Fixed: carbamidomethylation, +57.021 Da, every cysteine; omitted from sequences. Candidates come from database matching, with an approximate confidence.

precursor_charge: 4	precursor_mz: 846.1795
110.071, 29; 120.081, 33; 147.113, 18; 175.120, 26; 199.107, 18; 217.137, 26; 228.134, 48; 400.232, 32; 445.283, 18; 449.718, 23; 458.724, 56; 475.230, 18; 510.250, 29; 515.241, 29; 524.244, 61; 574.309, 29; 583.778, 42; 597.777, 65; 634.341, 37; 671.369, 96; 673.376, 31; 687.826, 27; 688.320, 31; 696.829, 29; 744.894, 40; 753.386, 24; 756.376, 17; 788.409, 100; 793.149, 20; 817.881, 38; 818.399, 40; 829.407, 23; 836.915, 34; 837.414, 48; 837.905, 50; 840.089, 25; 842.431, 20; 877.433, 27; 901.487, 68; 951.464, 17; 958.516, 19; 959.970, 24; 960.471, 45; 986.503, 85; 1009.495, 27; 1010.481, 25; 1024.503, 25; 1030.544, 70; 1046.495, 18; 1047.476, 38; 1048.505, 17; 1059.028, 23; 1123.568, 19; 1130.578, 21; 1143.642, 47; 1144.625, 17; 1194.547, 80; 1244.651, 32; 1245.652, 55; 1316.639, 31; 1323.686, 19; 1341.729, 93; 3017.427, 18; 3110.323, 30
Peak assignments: y1 175.12; y3 400.23; y5 634.34; y7 877.43; y8 1024.50; y14++ 842.43; b8 951.46; b17++ 959.97; b18++ 1009.50; b19++ 1059.03; imm(H) 110.07; imm(F) 120.08; b17++ iso1 960.47
Putative peptide: NVCLHLVDAHTHLTSYGVVQLFDQPHPQR
Posterior probability: 90%
Chemical formula: C150H229N45O43S | Calculated mass: 3380.6837 Da | Precursor error: +1.5 ppm | Share of listed intensity explained: 16% | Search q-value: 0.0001 | Species: Mus musculus | Observed mass: 3380.689 Da | Residues the ladder does not order: N1-D8, A9-S15, Y16-G17, Q20-L21, D23-Q24, P25-H26, P27-Q28

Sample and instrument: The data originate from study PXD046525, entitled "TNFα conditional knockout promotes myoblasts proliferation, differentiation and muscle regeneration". The sample under study is from Mus musculus. Sample conditions: material: primary myoblasts; genotype: floxed control (Tnf flox); time: 2 days differentiation; extract: cytoplasmic protein fraction. The digesting enzyme was trypsin. Fragmentation was carried out by HCD, with Orbitrap Exploris 480 as the instrument.